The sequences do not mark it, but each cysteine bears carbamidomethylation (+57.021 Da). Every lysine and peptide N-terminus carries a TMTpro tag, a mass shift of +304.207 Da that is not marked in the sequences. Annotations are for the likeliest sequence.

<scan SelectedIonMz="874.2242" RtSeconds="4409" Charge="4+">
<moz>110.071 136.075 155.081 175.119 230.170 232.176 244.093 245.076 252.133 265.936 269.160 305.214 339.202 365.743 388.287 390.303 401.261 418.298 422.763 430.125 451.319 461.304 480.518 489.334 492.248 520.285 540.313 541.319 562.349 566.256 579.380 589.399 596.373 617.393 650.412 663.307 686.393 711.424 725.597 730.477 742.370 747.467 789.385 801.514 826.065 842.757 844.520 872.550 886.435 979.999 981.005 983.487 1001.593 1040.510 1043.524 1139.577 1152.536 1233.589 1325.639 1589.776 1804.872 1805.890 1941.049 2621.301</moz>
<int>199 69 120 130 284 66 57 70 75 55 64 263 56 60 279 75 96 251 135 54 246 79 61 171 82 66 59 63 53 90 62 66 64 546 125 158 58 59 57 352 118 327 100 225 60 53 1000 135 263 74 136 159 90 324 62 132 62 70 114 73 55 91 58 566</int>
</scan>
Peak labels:
110.07,imm. H
136.08,imm. Y
244.09,int EN
245.08,int ED
305.21,whole tag
390.30,a1
418.30,b1
422.76,y5++
451.32,y1
489.33,b2
562.35,y2-NH3
579.38,y2
589.40,a3
596.37,int YK
617.39,b3
650.41,y3
730.48,b4
747.47,y4
801.51,b5
844.52,y5
872.55,b6
1001.59,b7
Proposed sequence: LAQIAAENEEDEHSVNYKPPAQK (firm)
Mods: only the fixed ones
Elemental formula: C135[13C]21H248N34[15N]6O49
Mass error: +0.2 ppm
Matched intensity: 49%
Cleavages seen: 12 of 22
Protein: Rho GDP-dissociation inhibitor 1 (Arhgdia, Q99PT1)
Position in protein: 11-33
Order not fixed by the main ion series: N8-K18

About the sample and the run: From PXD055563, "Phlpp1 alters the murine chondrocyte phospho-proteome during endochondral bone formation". Sample organism: Mus musculus. Recorded for this sample: material: chondrocytes; extract: total protein (unenriched); fraction: 03. The protease used was trypsin. The experiment used Orbitrap Fusion Lumos as its mass spectrometer.